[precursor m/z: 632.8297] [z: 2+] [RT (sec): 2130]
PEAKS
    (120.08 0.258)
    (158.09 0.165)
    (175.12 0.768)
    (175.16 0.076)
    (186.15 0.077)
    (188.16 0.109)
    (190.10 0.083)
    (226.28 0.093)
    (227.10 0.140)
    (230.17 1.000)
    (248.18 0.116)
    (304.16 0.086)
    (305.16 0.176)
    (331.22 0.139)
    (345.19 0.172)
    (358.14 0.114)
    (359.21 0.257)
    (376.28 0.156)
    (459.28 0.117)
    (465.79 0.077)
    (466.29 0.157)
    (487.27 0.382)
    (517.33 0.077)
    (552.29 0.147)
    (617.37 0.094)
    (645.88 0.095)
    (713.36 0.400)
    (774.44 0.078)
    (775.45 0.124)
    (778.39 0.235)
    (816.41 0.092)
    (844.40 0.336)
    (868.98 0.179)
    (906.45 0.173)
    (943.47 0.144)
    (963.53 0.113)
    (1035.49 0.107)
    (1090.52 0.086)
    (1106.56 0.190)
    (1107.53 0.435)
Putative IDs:
- [TMT6plex]-EQPEMVFR [99%]
Mods: a TMT 6/10/11-plex tag on the N-terminus
Molecular formula: C53[13C]4H90N13[15N]O16S
Calculated monoisotopic mass: 1263.6484 Da
Mass error: -2.8 ppm
Share of listed intensity explained: 64%
Bonds covered: 6 of 7
Protein match: Protein transport protein Sec24D (SEC24D, O94855)
Location: 994-1001
Taxon: Homo sapiens
Residues the ladder does not order: P3-E4
Explained peaks: 120.08 [immonium F], 158.09 [y1-NH3], 175.12 [y1], 227.10 [internal-PE], 230.17 [whole tag], 305.16 [y2-NH3], 331.22 [a1], 358.14 [internal-PEM], 359.21 [b1], 459.28 [a2], 487.27 [b2], 552.29 [y4], 713.36 [b4], 778.39 [y6], 816.41 [a5], 844.40 [b5], 906.45 [y7], 943.47 [b6]

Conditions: Biological source: Homo sapiens. Digestion was done with trypsin. Peptides were fragmented with HCD and the spectra were recorded on Orbitrap Fusion.